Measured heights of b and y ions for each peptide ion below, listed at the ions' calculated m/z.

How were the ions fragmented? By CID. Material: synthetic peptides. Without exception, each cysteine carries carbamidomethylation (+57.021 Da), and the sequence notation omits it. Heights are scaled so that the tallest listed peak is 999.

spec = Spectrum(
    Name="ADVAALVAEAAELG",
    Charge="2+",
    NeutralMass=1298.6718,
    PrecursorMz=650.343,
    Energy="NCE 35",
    ions={189.1234: (20, "y2"), 286.1397: (30, "b3"), 318.1660: (40, "y3"), 357.1768: (40, "b4"), 389.2031: (40, "y4"), 428.2140: (90, "b5"), 460.2402: (130, "y5"), 541.2980: (500, "b6"), 589.2828: (230, "y6"), 640.3665: (999, "b7"), 660.3199: (420, "y7"), 711.4036: (230, "b8"), 759.3883: (519, "y8"), 840.4462: (210, "b9"), 872.4724: (130, "y9"), 911.4833: (80, "b10"), 943.5095: (40, "y10"), 982.5204: (60, "b11"), 1014.5466: (20, "y11"), 1111.5630: (330, "b12"), 1113.6150: (30, "y12")}
)

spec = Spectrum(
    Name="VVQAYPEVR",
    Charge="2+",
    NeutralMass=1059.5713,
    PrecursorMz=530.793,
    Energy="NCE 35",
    ions={175.1190: (26, "y1"), 199.1441: (79, "b2"), 250.6450: (53, "y4++"), 274.1874: (53, "y2"), 327.2027: (210, "b3"), 398.2398: (210, "b4"), 403.2299: (26, "y3"), 431.7245: (999, "y7++"), 481.2587: (66, "y8++"), 500.2827: (592, "y4"), 561.3031: (302, "b5"), 658.3559: (26, "b6"), 663.3461: (355, "y5"), 734.3832: (408, "y6"), 787.3985: (13, "b7"), 862.4418: (263, "y7"), 886.4669: (26, "b8")}
)

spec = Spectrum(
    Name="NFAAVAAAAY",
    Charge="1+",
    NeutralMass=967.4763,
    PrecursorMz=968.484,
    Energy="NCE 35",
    ions={404.1928: (20, "b4"), 503.2613: (30, "b5"), 574.2984: (50, "b6"), 645.3355: (120, "b7"), 716.3726: (450, "b8"), 787.4097: (999, "b9")}
)

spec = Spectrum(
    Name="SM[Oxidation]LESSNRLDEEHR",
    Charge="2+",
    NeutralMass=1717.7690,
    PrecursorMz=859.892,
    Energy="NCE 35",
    ions={312.1779: (520, "y2"), 441.2205: (315, "y3"), 461.2084: (110, "b8++"), 477.2014: (55, "b4"), 477.7412: (55, "y7++"), 534.7627: (96, "y8++"), 564.2334: (137, "b5"), 570.2631: (999, "y4"), 575.2639: (55, "b10++"), 621.7947: (397, "y10++"), 651.2654: (96, "b6"), 685.2900: (123, "y5"), 686.3160: (96, "y11++"), 704.3065: (55, "b12++"), 765.3083: (68, "b7"), 772.8359: (123, "b13++"), 798.3741: (287, "y6"), 816.3757: (547, "y13++"), 1034.4935: (68, "b9"), 1068.5181: (178, "y8"), 1149.5205: (766, "b10"), 1155.5502: (27, "y9"), 1242.5822: (41, "y10"), 1278.5631: (178, "b11"), 1407.6056: (465, "b12"), 1544.6646: (205, "b13")}
)

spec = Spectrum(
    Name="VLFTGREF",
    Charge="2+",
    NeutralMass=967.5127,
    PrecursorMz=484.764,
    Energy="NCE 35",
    ions={166.0863: (10, "y1"), 213.1598: (340, "b2"), 360.2282: (100, "b3"), 378.6874: (260, "y6++"), 402.2242: (20, "b7++"), 435.2294: (50, "y7++"), 451.2299: (10, "y3"), 461.2758: (100, "b4"), 508.2514: (190, "y4"), 609.2991: (280, "y5"), 674.3984: (10, "b6"), 756.3675: (999, "y6"), 803.4410: (30, "b7"), 869.4516: (30, "y7")}
)

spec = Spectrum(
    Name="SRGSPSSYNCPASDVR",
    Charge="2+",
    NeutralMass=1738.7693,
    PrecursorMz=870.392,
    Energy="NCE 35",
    ions={274.1874: (300, "y2"), 301.1619: (30, "b3"), 388.1939: (30, "b4"), 389.2143: (20, "y3"), 411.6907: (10, "b8++"), 468.7121: (10, "b9++"), 476.2463: (20, "y4"), 541.2402: (10, "y9++"), 547.2834: (30, "y5"), 548.7275: (20, "b10++"), 572.2787: (20, "b6"), 584.7562: (50, "y10++"), 597.2538: (10, "b11++"), 628.2722: (30, "y11++"), 632.7724: (50, "b12++"), 644.3362: (230, "y6"), 659.3107: (30, "b7"), 676.2884: (10, "b13++"), 676.7986: (80, "y12++"), 720.3146: (30, "y13++"), 733.8019: (40, "b14++"), 748.8254: (20, "y14++"), 783.3361: (60, "b15++"), 804.3669: (490, "y7"), 822.3741: (140, "b8"), 826.8759: (360, "y15++"), 918.4098: (90, "y8"), 936.4170: (60, "b9"), 1081.4731: (130, "y9"), 1096.4476: (140, "b10"), 1168.5051: (80, "y10"), 1255.5372: (60, "y11"), 1264.5375: (30, "b12"), 1351.5696: (20, "b13"), 1352.5900: (120, "y12"), 1439.6219: (40, "y13"), 1466.5964: (999, "b14"), 1496.6434: (150, "y14"), 1565.6649: (120, "b15")}
)

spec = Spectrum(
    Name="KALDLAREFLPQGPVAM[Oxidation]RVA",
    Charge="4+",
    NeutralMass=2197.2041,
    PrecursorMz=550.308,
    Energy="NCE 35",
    ions={282.1521: (50, "y5++"), 345.2245: (40, "y3"), 380.2127: (809, "y7++"), 408.7234: (549, "y8++"), 418.9117: (20, "b11+++"), 428.2504: (20, "b4"), 461.5979: (240, "b12+++"), 480.6050: (699, "b13+++"), 492.2599: (170, "y4"), 512.9559: (80, "b14+++"), 521.2791: (999, "y10++"), 522.7955: (60, "b9++"), 529.6205: (20, "y14+++"), 541.3344: (70, "b5"), 563.2970: (380, "y5"), 569.6578: (170, "b16+++"), 579.3375: (470, "b10++"), 590.9943: (30, "y16+++"), 618.6696: (40, "b17+++"), 627.8639: (70, "b11++"), 629.3366: (40, "y17+++"), 662.3654: (90, "y6"), 667.0313: (90, "y18+++"), 670.7033: (100, "b18+++"), 690.7103: (10, "y19+++"), 691.8932: (909, "b12++"), 703.7261: (290, "b19+++"), 720.4039: (629, "b13++"), 759.4182: (210, "y7"), 816.4396: (160, "y8"), 818.4645: (170, "b15++"), 853.9830: (20, "b16++"), 885.9878: (10, "y16++"), 1157.6677: (20, "b10")}
)